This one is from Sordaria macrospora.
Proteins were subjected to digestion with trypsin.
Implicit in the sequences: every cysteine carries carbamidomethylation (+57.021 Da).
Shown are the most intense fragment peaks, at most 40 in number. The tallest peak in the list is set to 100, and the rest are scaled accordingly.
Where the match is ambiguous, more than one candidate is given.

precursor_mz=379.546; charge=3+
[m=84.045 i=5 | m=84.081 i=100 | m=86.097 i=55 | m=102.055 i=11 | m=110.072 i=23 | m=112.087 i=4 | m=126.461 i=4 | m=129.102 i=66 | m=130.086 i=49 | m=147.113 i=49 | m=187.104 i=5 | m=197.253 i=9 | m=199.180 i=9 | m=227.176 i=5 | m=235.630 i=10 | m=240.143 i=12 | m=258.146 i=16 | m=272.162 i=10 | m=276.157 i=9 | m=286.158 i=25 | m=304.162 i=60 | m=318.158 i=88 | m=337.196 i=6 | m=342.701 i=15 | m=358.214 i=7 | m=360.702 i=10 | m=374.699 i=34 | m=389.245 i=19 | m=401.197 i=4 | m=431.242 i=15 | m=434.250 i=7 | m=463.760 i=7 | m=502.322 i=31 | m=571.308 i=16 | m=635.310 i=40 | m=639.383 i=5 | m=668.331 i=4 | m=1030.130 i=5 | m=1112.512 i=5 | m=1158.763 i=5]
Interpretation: RM[Oxidation]PPHLLEK
ID confidence: secure, 99%
Alternatives: none close
Formula: C50H85N15O13S; Source protein: Inclusion body clearance protein IML2 (SMACR_03050, A0A8S8ZP06); Order not shown by the fragments: R1-P3
Fragment annotation: 84.045: E-18 immonium; 84.081: K-17 immonium; 86.097: L/I immonium; 102.055: E immonium; 110.072: H immonium; 112.087: R-17 immonium; 129.102: y1-18; 130.086: y1-17; 147.113: y1; 199.180: internal LL-28; 227.176: internal LL; 258.146: y2-18; 276.157: y2; 318.158: b5(2+); 337.196: b3-64; 358.214: prec-64(3+); 374.699: b6(2+); 389.245: y3; 401.197: b3; 431.242: b7(2+); 434.250: b4-64; 502.322: y4; 571.308: b5-64; 635.310: b5; 639.383: y5